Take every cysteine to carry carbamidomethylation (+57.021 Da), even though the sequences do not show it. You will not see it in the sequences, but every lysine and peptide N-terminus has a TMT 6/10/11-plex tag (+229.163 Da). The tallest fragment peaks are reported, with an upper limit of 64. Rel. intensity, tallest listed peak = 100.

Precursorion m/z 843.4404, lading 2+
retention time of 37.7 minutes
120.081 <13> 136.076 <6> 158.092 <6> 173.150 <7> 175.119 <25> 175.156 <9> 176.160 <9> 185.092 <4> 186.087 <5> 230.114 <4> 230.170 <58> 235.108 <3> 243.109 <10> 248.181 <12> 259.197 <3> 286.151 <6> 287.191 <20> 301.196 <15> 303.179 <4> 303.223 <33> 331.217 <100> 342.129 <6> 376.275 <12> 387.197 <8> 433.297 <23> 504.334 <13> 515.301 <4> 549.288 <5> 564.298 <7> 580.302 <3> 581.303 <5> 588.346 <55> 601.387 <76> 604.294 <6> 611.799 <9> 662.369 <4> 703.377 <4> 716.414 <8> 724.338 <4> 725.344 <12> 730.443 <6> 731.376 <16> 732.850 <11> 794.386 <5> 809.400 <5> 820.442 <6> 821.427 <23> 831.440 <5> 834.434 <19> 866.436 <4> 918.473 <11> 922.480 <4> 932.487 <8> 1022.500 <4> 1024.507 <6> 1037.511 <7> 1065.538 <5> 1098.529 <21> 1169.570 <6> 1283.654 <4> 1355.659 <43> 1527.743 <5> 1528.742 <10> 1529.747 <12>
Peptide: TPSFSAYDALTQR
Certainty: 99%
Modified residues: only the fixed ones
Elemental formula: C72[13C]4H117N18[15N]O24
Mass error: +2.3 ppm
Explained intensity: 51%
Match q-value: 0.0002
Order not fixed by the main ion series: P2-S3, S5-A6, L10-T11
Peak labels:
mz,ion
120.081,immonium F
136.076,immonium Y
158.092,y1-NH3+
175.119,y1+
185.092,internal PS
230.114,internal TQ
230.170,cleaved tag
235.108,internal SF
286.151,y2-NH3+
303.179,y2+
303.223,a1+
331.217,b1+
387.197,y3-NH3+
515.301,b3+
588.346,y5+
662.369,b4+
703.377,y6+
820.442,b6+
834.434,parent-H2O++
866.436,y7+
1024.507,y9+
1098.529,b8+
1169.570,b9+
1355.659,y12+

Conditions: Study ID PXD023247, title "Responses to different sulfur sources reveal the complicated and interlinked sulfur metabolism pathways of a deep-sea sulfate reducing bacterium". The sample was sourced from Oceanidesulfovibrio marinus. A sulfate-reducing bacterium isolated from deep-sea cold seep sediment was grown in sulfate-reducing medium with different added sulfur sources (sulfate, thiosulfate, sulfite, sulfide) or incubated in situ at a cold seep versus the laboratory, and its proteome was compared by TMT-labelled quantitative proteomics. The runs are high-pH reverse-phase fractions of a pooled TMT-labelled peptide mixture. Digestion: trypsin. Spectra were acquired by HCD fragmentation; the instrument was Q Exactive Plus.